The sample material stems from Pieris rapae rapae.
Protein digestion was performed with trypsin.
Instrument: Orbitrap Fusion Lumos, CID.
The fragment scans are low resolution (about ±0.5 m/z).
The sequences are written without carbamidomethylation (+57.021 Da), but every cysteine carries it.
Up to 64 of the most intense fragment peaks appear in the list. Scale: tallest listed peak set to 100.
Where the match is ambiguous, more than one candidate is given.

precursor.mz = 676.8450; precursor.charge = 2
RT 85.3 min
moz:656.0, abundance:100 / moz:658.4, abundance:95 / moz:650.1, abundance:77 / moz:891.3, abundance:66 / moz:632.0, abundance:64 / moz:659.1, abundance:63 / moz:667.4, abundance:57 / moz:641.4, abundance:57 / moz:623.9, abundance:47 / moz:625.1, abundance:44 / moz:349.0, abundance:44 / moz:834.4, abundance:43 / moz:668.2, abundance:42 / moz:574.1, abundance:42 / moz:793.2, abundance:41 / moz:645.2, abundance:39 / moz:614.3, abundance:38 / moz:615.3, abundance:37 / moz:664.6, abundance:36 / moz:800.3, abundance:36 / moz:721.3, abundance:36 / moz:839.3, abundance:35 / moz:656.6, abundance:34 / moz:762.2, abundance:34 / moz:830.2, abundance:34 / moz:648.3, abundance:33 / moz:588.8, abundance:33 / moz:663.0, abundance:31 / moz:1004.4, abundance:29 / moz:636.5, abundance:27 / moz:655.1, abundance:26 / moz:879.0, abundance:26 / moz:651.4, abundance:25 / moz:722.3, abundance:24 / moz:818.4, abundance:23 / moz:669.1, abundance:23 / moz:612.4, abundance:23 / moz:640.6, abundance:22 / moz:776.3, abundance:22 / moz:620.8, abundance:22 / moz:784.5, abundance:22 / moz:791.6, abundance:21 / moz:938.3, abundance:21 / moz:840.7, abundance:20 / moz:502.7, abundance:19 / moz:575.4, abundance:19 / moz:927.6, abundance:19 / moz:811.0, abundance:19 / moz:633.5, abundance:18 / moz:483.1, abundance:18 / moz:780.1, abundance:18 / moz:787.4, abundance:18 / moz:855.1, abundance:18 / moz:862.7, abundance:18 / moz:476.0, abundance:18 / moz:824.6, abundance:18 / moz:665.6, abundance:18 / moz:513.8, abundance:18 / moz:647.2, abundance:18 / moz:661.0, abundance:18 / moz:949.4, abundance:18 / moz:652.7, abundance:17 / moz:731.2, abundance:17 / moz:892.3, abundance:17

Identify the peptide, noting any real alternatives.
NSFLGLFPAGDSK - 0.99

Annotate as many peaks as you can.
y3 or b3	349.0
y10++	502.7
y6	574.1
y7	721.3
y8	834.4
y9	891.3
y9 M+1	892.3
y10 or b10	1004.4

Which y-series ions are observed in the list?
y6, y7, y8, y9 and y10.

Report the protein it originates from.
Uncharacterized protein (PIBRA_LOCUS2790, A0A9P0T705, Pieris brassicae), residues 1686 to 1698 (not unique: other genes encoding it, 1).

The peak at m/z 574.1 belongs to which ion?
Ion: y6. m/z: 574.1. Corresponds to the last 6 residues (PAGDSK), charge 1+.

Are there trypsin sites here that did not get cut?
No.